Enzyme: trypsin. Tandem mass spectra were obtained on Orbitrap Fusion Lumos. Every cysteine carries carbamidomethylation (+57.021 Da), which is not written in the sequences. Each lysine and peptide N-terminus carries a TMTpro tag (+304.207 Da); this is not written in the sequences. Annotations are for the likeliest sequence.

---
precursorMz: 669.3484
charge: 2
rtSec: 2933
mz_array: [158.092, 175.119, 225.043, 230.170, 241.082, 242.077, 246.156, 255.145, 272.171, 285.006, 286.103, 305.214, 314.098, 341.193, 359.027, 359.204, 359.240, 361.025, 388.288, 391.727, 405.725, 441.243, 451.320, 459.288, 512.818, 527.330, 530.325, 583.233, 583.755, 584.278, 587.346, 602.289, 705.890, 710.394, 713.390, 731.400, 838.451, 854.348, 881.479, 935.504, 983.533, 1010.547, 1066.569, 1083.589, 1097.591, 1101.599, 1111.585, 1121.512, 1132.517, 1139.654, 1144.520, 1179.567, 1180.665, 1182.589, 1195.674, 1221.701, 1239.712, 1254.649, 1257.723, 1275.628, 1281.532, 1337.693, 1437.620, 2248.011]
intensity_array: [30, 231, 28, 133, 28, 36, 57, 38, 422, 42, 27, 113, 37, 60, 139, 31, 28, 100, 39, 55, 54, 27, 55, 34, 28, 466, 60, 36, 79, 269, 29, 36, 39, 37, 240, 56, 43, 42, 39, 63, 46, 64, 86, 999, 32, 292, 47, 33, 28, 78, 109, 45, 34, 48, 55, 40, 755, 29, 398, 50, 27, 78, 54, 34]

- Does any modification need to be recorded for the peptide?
  Yes, this peptide carries phosphorylation on S6.

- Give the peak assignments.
  - 175.119: y1
- 246.156: y2
- 359.240: y3
- 527.330: y5
- 459.288: b2
- 530.325: b3
- 587.346: b4
- 158.092: y1-NH3
- 710.394: y8-H3PO4
- 838.451: y10-H3PO4
- 713.390: b6-H3PO4
- 881.479: b8-H3PO4
- 1337.693: parent
- 305.214: cleaved tag

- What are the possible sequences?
  PGAGGS[Phospho]PALAR (confident, 99%)

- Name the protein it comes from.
  MAP7 domain-containing protein 1 (Map7d1, A2AJI0), residues 396 to 406.

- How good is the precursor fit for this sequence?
  Calculation gives m/z 669.3485, hence an error of -0.2 ppm.

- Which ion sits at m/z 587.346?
  m/z 587.346: b4, the first 4 residues (PGAG), charge 1+.